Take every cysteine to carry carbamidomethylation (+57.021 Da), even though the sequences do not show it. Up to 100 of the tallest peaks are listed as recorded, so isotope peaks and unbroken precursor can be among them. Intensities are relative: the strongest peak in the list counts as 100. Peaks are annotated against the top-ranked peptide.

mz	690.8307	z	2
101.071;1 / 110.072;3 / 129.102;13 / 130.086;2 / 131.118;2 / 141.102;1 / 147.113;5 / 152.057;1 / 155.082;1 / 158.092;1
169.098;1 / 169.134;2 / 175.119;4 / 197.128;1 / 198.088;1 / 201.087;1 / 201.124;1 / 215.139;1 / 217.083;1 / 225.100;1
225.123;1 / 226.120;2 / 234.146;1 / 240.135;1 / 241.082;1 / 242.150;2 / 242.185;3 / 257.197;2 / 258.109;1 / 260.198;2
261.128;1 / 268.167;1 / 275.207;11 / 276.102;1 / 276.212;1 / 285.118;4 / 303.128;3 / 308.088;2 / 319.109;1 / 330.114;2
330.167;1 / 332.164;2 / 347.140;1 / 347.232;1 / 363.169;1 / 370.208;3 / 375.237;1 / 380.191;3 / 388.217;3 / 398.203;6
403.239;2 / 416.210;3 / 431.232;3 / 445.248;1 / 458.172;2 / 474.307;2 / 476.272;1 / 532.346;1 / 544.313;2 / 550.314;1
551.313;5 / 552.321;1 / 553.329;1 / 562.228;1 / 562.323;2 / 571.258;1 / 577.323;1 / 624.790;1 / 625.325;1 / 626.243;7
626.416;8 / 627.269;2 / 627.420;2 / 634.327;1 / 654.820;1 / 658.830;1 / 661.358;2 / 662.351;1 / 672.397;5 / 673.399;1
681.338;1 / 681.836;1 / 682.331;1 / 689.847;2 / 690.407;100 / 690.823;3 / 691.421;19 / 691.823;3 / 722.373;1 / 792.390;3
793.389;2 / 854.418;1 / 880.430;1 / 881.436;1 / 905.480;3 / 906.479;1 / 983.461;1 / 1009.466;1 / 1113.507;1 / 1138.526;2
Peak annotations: 101.071 is Q immonium; 129.102 is y1-H2O; 130.086 is y1-NH3; 147.113 is y1; 201.087 is b2; 257.197 is y2-H2O; 275.207 is y2; 276.212 is y2 iso1; 330.114 is b3-H2O; 458.172 is b4-H2O; 571.258 is b5-H2O; 658.830 is p-CH4SO^2; 661.358 is y6; 681.836 is p-H2O^2; 792.390 is y7; 793.389 is y7 iso1; 905.480 is y8; 906.479 is y8 iso1
Assignment: EAM(ox)QLMAEADKK - high
Mods: oxidation on M3
Molecular formula: C56H97N15O21S2
Theoretical neutral mass: 1379.6425 Da
Intensity explained: 17%
Cleavages seen: 6 of 11
Protein match: Zgc:112161 (napba, Q502J1)
Protein's organism: Danio rerio
Neutral mass: 1379.647 Da
Order not shown by the fragments: E1-A2, M3-Q4, A7-D10

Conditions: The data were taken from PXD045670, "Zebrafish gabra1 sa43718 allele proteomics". The sample derives from Danio rerio. Conditions of this sample: material: whole brain homogenate. Digestion: trypsin. The data come from Q Exactive.